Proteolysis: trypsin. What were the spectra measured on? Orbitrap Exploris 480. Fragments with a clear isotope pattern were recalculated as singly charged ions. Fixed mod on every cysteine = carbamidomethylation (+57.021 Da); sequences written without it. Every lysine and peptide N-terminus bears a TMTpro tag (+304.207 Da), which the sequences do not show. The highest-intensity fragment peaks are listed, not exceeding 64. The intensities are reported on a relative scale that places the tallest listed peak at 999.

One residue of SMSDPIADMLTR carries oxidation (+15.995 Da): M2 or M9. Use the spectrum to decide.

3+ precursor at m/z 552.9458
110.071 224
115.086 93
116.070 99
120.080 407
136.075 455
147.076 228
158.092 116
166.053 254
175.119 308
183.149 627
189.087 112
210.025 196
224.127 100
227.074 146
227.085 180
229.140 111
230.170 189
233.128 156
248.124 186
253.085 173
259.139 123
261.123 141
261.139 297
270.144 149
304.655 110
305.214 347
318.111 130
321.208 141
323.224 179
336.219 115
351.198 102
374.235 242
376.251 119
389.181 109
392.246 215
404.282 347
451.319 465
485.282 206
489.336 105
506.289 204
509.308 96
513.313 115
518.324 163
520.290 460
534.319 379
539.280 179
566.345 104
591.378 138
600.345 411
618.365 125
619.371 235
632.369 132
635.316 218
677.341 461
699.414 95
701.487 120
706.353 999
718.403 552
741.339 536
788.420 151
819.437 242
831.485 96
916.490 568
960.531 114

A fit to y6 at 706.353, b4 at 741.339 and y8 at 916.490 is obtained with M2 and not with M9. Site assignment: M2 (SM(+15.99)SDPIADMLTR).

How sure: almost certain
Fragment annotation: 175.119 (y1); 520.290 (y4); 635.316 (y5); 706.353 (y6); 819.437 (y7); 916.490 (y8); 392.246 (b1); 539.280 (b2); 741.339 (b4); 158.092 (y1-NH3); 259.139 (y2-NH3); 677.341 (b4-CH4SO); 318.111 (internal-ADM); 305.214 (cleaved tag)